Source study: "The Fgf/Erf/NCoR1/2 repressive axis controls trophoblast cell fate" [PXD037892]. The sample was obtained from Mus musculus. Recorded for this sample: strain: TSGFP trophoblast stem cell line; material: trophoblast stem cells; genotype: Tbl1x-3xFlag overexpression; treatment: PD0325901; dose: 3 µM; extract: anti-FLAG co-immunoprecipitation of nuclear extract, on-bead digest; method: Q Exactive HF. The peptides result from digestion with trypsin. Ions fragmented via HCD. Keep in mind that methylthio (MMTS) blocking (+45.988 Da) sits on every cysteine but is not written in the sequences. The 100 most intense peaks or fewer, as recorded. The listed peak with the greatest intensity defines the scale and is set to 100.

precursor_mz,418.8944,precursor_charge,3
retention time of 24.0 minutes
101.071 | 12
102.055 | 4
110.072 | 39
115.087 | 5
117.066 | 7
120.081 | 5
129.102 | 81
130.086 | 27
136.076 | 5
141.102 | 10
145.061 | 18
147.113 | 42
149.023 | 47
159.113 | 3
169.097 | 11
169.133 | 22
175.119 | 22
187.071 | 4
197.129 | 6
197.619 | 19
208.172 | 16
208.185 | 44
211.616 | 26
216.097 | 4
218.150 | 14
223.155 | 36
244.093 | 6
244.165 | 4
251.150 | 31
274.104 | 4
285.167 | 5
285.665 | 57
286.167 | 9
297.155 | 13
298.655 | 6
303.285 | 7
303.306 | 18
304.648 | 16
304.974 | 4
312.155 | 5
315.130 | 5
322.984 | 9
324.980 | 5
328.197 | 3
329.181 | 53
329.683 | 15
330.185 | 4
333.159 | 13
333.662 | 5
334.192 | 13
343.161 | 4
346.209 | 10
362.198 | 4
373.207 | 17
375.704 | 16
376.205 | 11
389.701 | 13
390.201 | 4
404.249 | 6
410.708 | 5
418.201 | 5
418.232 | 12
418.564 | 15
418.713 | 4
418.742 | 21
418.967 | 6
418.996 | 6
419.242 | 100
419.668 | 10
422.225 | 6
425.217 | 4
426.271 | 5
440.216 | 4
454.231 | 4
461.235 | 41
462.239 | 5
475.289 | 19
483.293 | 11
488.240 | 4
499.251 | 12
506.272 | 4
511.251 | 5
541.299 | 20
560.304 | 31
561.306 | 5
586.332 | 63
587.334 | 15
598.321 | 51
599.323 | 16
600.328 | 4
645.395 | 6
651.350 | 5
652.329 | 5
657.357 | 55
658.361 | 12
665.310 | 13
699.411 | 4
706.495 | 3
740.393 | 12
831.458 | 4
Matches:
1. SGEKPVPVDQAK, probability 99%
Calculated monoisotopic mass: 1253.6616 Da; Error: -0.2 ppm; Matched intensity: 35%; Bond coverage: 9 of 11; Organism: Mus musculus; Residues whose order the peaks leave open: S1-G2, K4-P5
Matched peaks:
- 101.07: immonium Q
- 102.06: immonium E
- 117.07: a2+
- 129.10: y1-H2O+
- 130.09: y1-NH3+
- 145.06: b2+
- 147.11: y1+
- 218.15: y2+
- 274.10: b3+
- 312.16: internal-PVD
- 315.13: internal-DQA
- 328.20: y3-H2O+
- 329.18: y6++
- 329.68: y6++ isotope
- 330.19: y6++ 2nd isotope
- 343.16: internal-VDQ
- 346.21: y3+
- 440.22: internal-PVDQ
- 461.24: y4+
- 462.24: y4+ isotope
- 499.25: b5+
- 511.25: internal-PVDQA
- 560.30: y5+
- 561.31: y5+ isotope
- 598.32: b6+
- 599.32: b6+ isotope
- 600.33: b6+ 2nd isotope
- 657.36: y6+
- 658.36: y6+ isotope
Apparently also in the isolation window: RQHGEGLAGSLK/3 at m/z 418.23, with b2+ 285.17, y4+ 404.25, b3+ 422.23, y5+ 475.29, y7+ 645.40, b6+ 665.31, y9+ 831.46